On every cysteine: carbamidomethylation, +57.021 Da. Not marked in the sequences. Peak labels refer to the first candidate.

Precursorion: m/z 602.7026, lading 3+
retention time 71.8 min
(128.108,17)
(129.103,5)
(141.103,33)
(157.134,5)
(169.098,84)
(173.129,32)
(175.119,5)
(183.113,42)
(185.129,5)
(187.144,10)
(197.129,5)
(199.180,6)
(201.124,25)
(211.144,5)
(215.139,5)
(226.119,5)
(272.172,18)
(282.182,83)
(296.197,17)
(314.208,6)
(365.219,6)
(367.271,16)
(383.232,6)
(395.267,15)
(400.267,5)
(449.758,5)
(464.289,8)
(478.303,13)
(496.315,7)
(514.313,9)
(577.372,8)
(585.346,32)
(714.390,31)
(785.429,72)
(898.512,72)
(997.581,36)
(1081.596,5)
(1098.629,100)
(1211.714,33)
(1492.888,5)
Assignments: 175.119 (y1), 272.172 (y2), 400.267 (y3), 514.313 (y4), 585.346 (y5), 714.390 (y6), 785.429 (y7), 898.512 (y8), 449.758 (y8++), 997.581 (y9), 1098.629 (y10), 1211.714 (y11), 1492.888 (y14), 201.124 (b2), 314.208 (b3), 1081.596 (y10-NH3), 183.113 (b2-H2O), 296.197 (b3-H2O), 464.289 (b5-H2O), 577.372 (b6-H2O), 173.129 (a2), 141.103 (internal-PA-CO), 157.134 (internal-AL-CO), 169.098 (internal-PA), 185.129 (internal-AL), 187.144 (internal-TL-CO), 197.129 (internal-TL-H2O), 211.144 (internal-LP), 215.139 (internal-TL), 282.182 (internal-LPA), 383.232 (internal-TLPA), 395.267 (internal-LPAL), 496.315 (internal-PALIT)
Putative peptide: VTLPALITVLAEANKPR
Estimated confidence: 99%
Modifications: none; Precursor error: +4.7 ppm; Cleavages seen: 13 of 16; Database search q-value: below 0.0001; Protein match: Electron transfer flavoprotein subunit beta (etfB, A0A0B7GYW9); Neutral mass: 1805.086 Da

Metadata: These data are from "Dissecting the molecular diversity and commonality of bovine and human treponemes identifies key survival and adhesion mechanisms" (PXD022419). Sample details: material: cell pellet. The peptides come from proteins digested with trypsin. Mass spectrometer used: Q Exactive.